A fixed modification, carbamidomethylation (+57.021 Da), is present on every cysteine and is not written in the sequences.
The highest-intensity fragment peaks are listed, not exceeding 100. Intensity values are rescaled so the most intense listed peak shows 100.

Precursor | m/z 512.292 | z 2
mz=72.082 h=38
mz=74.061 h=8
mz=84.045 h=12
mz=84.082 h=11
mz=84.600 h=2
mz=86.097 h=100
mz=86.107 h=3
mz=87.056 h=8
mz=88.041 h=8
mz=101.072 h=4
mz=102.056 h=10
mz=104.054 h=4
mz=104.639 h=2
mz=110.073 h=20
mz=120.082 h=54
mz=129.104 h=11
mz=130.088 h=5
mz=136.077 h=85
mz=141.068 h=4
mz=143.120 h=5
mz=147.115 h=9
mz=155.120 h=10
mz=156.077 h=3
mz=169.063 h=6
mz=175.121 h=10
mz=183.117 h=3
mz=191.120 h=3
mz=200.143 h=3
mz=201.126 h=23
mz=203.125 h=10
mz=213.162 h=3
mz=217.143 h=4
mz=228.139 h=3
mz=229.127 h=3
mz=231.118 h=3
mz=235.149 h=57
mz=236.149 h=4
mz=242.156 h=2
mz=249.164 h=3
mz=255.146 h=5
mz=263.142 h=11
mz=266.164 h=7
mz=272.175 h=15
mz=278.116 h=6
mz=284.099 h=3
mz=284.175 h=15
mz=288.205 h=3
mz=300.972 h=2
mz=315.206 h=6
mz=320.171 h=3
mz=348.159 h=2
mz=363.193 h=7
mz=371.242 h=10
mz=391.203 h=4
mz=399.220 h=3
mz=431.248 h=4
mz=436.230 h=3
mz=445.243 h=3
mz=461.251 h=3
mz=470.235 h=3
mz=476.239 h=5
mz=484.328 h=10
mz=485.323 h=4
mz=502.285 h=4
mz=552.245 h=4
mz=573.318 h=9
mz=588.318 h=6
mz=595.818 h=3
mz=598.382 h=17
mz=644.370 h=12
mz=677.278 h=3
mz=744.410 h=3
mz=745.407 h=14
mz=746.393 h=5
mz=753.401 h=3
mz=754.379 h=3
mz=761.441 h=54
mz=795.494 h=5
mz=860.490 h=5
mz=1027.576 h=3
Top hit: YVYNLVPR
Confidence in the match: 0.99
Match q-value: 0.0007
Protein: DNA replication licensing factor MCM4 (MCM4, P33991)
Protein positions: 522-529
Precursor neutral mass: 1022.569 Da
Termini: one end was not made by the enzyme
Peak labels:
* 72.082 = imm V
* 86.097 = imm L/I
* 87.056 = imm N
* 136.077 = imm Y
* 175.121 = y1
* 213.162 = internal LV
* 235.149 = a2
* 255.146 = y2-NH3
* 263.142 = b2
* 272.175 = y2
* 278.116 = internal YN
* 371.242 = y3
* 391.203 = internal YNL
* 484.328 = y4
* 598.382 = y5
* 744.410 = y6-NH3
* 761.441 = y6

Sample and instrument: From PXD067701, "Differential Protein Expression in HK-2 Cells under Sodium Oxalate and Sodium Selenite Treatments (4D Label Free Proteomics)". Sample from Homo sapiens. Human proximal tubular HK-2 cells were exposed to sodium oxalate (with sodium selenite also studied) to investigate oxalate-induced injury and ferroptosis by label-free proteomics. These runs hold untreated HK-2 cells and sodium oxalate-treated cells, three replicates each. Enzyme used for proteolysis: trypsin. Fragment spectra were generated by HCD and measured on Q Exactive.